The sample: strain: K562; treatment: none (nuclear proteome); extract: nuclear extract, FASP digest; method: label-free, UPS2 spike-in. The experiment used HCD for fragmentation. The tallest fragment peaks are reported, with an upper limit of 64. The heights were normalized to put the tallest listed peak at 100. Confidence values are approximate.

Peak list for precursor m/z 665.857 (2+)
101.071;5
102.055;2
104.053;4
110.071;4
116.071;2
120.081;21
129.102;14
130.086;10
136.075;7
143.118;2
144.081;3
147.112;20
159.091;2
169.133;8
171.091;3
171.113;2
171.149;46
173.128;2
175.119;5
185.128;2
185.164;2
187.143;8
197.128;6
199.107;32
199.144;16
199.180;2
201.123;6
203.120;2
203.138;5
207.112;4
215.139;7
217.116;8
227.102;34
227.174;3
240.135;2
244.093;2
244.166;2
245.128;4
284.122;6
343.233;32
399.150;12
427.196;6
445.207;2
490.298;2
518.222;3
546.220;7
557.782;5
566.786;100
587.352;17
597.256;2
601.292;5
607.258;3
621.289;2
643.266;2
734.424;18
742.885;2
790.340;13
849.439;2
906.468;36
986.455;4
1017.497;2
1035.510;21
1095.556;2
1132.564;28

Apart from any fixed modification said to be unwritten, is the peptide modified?
No, nothing to report.

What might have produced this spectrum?
VVPEGDFPFPVK
Confidence: 99%

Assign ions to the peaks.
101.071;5 [?]
102.055;2 [immonium E]
104.053;4 [?]
110.071;4 [?]
116.071;2 [?]
120.081;21 [immonium F]
129.102;14 [y1-H2O]
130.086;10 [y1-NH3]
136.075;7 [?]
143.118;2 [?]
144.081;3 [?]
147.112;20 [y1]
159.091;2 [?]
169.133;8 [int. VP-CO]
171.091;3 [?]
171.113;2 [?]
171.149;46 [a2]
173.128;2 [?]
175.119;5 [?]
185.128;2 [?]
185.164;2 [?]
187.143;8 [?]
197.128;6 [int. VP]
199.107;32 [int. PE-CO]
199.144;16 [b2]
199.180;2 [?]
201.123;6 [?]
203.120;2 [?]
203.138;5 [?]
207.112;4 [?]
215.139;7 [?]
217.116;8 [?]
227.102;34 [int. PE]
227.174;3 [?]
240.135;2 [?]
244.093;2 [?]
244.166;2 [?]
245.128;4 [int. FP]
284.122;6 [int. PEG]
343.233;32 [y3]
399.150;12 [int. PEGD]
427.196;6 [?]
445.207;2 [?]
490.298;2 [y4]
518.222;3 [?]
546.220;7 [int. PEGDF]
557.782;5 [y10-H2O^2]
566.786;100 [y10^2]
587.352;17 [y5]
597.256;2 [?]
601.292;5 [?]
607.258;3 [?]
621.289;2 [?]
643.266;2 [int. PEGDFP]
734.424;18 [y6]
742.885;2 [?]
790.340;13 [?]
849.439;2 [?]
906.468;36 [y8]
986.455;4 [?]
1017.497;2 [y9-H2O]
1035.510;21 [y9]
1095.556;2 [?]
1132.564;28 [y10]